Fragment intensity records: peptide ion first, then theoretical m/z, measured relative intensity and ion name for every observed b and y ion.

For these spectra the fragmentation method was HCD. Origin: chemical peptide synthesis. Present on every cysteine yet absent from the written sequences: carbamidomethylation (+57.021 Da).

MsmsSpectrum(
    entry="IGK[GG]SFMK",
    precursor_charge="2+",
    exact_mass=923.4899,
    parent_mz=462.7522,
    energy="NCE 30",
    ms2=[(147.113, 18, "y1"), (171.113, 8, "b2"), (278.153, 8, "y2"), (377.699, 7, "y5(2+)"), (413.251, 7, "b3"), (425.222, 6, "y3"), (500.283, 1, "b4"), (512.254, 20, "y4"), (647.351, 3, "b5"), (754.392, 36, "y5"), (778.392, 4, "b6"), (811.413, 100, "y6")]
)

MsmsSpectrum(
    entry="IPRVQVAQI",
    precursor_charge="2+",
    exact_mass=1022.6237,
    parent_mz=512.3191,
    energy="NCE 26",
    ms2=[(132.102, 18, "y1"), (211.144, 1, "b2"), (260.160, 25, "y2"), (297.690, 8, "b5(2+)"), (331.198, 9, "y3"), (347.224, 18, "b6(2+)"), (367.245, 4, "b3"), (382.742, 21, "b7(2+)"), (430.266, 2, "y4"), (446.772, 45, "b8(2+)"), (455.777, 7, "y8(2+)"), (466.314, 2, "b4"), (594.372, 24, "b5"), (693.441, 53, "b6"), (764.478, 100, "b7"), (813.494, 3, "y7"), (892.536, 42, "b8"), (910.547, 13, "y8")]
)

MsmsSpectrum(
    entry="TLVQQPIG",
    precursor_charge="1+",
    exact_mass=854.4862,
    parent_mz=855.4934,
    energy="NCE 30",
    ms2=[(189.123, 29, "y2"), (215.139, 100, "b2"), (286.176, 93, "y3"), (314.207, 51, "b3"), (414.235, 22, "y4"), (442.266, 54, "b4"), (570.325, 58, "b5"), (667.377, 7, "b6"), (780.461, 3, "b7")]
)

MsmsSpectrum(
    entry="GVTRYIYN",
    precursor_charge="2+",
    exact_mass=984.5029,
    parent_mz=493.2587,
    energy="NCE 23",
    ms2=[(133.061, 41, "y1"), (157.097, 18, "b2"), (258.145, 5, "b3"), (296.124, 27, "y2"), (345.700, 4, "b6(2+)"), (414.246, 5, "b4"), (427.232, 8, "b7(2+)"), (464.748, 5, "y7(2+)"), (577.309, 17, "b5"), (690.393, 100, "b6"), (829.420, 22, "y6"), (853.457, 66, "b7")]
)

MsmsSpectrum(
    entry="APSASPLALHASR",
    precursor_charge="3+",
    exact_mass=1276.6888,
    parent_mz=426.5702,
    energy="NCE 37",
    ms2=[(169.097, 25, "b2"), (175.119, 24, "y1"), (235.627, 45, "y4(2+)"), (256.129, 14, "b3"), (262.151, 16, "y2"), (292.169, 9, "y5(2+)"), (327.166, 2, "b4"), (327.688, 16, "y6(2+)"), (333.188, 59, "y3"), (384.230, 17, "y7(2+)"), (414.198, 3, "b5"), (432.756, 58, "y8(2+)"), (470.247, 99, "y4"), (476.272, 16, "y9(2+)"), (511.791, 1, "y10(2+)"), (555.307, 2, "y11(2+)"), (583.331, 59, "y5"), (624.335, 4, "b7"), (654.368, 100, "y6"), (767.452, 39, "y7"), (864.505, 49, "y8"), (951.537, 11, "y9"), (1022.574, 2, "y10"), (1109.606, 3, "y11")]
)

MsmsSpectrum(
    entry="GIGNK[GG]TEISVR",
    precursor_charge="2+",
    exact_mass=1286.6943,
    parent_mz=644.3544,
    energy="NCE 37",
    ms2=[(171.113, 14, "b2"), (175.119, 27, "y1"), (228.134, 6, "b3"), (274.187, 5, "y2"), (342.177, 4, "b4"), (361.219, 34, "y3"), (473.769, 6, "y7(2+)"), (474.303, 30, "y4"), (530.791, 5, "y8(2+)"), (584.315, 4, "b5"), (603.346, 42, "y5"), (704.394, 100, "y6"), (946.532, 27, "y7"), (1060.575, 11, "y8"), (1117.596, 43, "y9")]
)

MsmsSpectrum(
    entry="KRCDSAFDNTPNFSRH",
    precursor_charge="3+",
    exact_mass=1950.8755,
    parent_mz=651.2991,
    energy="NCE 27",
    ms2=[(156.077, 13, "y1"), (359.669, 4, "b6(2+)"), (379.191, 55, "y6(2+)"), (399.210, 8, "y3"), (429.714, 9, "y7(2+)"), (433.203, 8, "b7(2+)"), (486.736, 6, "y8(2+)"), (490.716, 23, "b8(2+)"), (544.249, 2, "y9(2+)"), (546.278, 9, "y4"), (547.738, 17, "b9(2+)"), (560.261, 6, "b4"), (598.262, 38, "b10(2+)"), (617.784, 2, "y10(2+)"), (660.321, 11, "y5"), (703.810, 4, "b12(2+)"), (718.330, 6, "b6"), (757.374, 100, "y6"), (858.422, 8, "y7"), (865.398, 4, "b7"), (898.910, 9, "b15(2+)"), (972.465, 6, "y8"), (980.425, 9, "b8"), (1087.492, 4, "y9"), (1094.468, 6, "b9"), (1195.516, 6, "b10")]
)

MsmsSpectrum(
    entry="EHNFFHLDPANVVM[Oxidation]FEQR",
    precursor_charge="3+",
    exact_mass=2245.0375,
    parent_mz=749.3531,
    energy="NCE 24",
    ms2=[(175.119, 16, "y1"), (267.109, 27, "b2"), (303.178, 16, "y2"), (363.666, 5, "y5(2+)"), (381.152, 5, "b3"), (406.677, 5, "b6(2+)"), (413.200, 19, "y6(2+)"), (432.220, 5, "y3"), (462.734, 8, "y7(2+)"), (519.755, 5, "y8(2+)"), (520.733, 54, "b8(2+)"), (569.259, 14, "b9(2+)"), (579.289, 35, "y4"), (603.800, 59, "y10(2+)"), (604.778, 22, "b10(2+)"), (661.314, 5, "y11(2+)"), (661.799, 78, "b11(2+)"), (711.333, 62, "b12(2+)"), (726.324, 70, "y5"), (760.868, 24, "b13(2+)"), (786.385, 5, "y13(2+)"), (812.347, 8, "b6"), (825.392, 100, "y6"), (834.385, 8, "b14(2+)"), (859.920, 5, "y14(2+)"), (924.461, 27, "y7"), (933.454, 8, "y15(2+)"), (990.475, 35, "y16(2+)"), (1038.504, 27, "y8"), (1040.458, 38, "b8"), (1109.541, 8, "y9"), (1206.594, 30, "y10"), (1208.548, 14, "b10"), (1321.620, 8, "y11"), (1322.591, 14, "b11")]
)

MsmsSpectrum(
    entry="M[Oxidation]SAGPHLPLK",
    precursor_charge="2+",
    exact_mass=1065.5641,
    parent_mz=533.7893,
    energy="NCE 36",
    ms2=[(147.113, 68, "y1"), (235.075, 47, "b2"), (260.197, 23, "y2"), (299.126, 7, "b6(2+)"), (304.200, 2, "y5(2+)"), (306.112, 20, "b3"), (352.726, 10, "y6(2+)"), (355.668, 6, "b7(2+)"), (357.250, 100, "y3"), (363.133, 3, "b4"), (381.237, 9, "y7(2+)"), (404.195, 6, "b8(2+)"), (416.756, 10, "y8(2+)"), (460.186, 10, "b5"), (460.272, 7, "y9(2+)"), (470.334, 29, "y4"), (597.245, 21, "b6"), (607.393, 8, "y5"), (704.445, 20, "y6"), (710.329, 18, "b7"), (761.467, 35, "y7"), (807.382, 2, "b8"), (832.504, 27, "y8"), (919.536, 19, "y9")]
)

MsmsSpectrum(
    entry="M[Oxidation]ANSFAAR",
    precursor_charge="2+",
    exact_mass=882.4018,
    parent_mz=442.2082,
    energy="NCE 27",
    ms2=[(175.119, 13, "y1"), (219.080, 43, "b2"), (232.634, 1, "y4(2+)"), (246.156, 17, "y2"), (317.193, 33, "y3"), (333.123, 11, "b3"), (333.172, 2, "y6(2+)"), (420.155, 3, "b4"), (464.262, 27, "y4"), (551.294, 52, "y5"), (665.337, 100, "y6"), (736.374, 34, "y7")]
)